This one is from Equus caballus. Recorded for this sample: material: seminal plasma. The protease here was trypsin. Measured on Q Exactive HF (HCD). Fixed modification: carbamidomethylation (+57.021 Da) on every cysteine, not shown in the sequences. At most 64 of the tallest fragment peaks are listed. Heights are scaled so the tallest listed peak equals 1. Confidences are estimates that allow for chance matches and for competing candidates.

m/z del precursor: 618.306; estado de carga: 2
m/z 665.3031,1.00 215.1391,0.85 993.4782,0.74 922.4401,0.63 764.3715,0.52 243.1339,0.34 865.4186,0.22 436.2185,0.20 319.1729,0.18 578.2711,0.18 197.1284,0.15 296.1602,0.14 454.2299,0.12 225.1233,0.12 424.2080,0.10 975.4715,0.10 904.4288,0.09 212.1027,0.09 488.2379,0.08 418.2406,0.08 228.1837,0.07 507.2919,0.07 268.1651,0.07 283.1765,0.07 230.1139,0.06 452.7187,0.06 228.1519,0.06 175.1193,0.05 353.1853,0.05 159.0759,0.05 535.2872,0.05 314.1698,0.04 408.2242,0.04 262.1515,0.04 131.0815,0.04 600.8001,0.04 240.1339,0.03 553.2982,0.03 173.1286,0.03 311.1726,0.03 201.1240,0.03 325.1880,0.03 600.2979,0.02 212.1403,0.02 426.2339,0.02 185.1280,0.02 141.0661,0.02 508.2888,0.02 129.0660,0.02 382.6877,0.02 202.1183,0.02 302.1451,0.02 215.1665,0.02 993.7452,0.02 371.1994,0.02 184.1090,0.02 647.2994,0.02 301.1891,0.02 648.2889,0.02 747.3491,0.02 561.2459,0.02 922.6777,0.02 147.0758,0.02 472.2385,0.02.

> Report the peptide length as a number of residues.
12 amino acid residues.

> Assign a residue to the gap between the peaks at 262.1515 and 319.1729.
The spacing comes out at 57.0214. That corresponds to glycine (G), residue mass 57.0215.

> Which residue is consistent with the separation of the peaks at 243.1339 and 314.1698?
A gap of 71.0359 fits alanine (A), residue mass 71.0371.

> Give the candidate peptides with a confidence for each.
ELAGTVSCVGSR 99%

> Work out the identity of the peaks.
y6 (665.3031), a2 (215.1391), y10 (993.4782), y9 (922.4401), y7 (764.3715), b2 (243.1339), y8 (865.4186), y3 (319.1729), y5 (578.2711), b3-H2O (296.1602), b5-H2O (454.2299), b2-H2O (225.1233), y8-H2O^2 (424.2080), y10-H2O (975.4715), y9-H2O (904.4288), int AGT-H2O (212.1027), y10-H2O^2 (488.2379), y4 (418.2406), int AGT (230.1139), y9-H2O^2 (452.7187), y1 (175.1193), b4-H2O (353.1853), int GT (159.0759), b3 (314.1698), y2 (262.1515), int GT-CO (131.0815), b6-H2O (553.2982), int TV-CO (173.1286), int TV (201.1240), int LA (185.1280), int GT-H2O (141.0661), int AG (129.0660), y7^2 (382.6877), y3-NH3 (302.1451), y7-NH3 (747.3491), y5-NH3 (561.2459), b5 (472.2385)

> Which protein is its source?
Phospholipase A2 (PLA2G10, F6YIJ4), residues 103 to 114 (not unique: other genes encoding it, 1).

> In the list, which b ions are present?
b2, b3 and b5.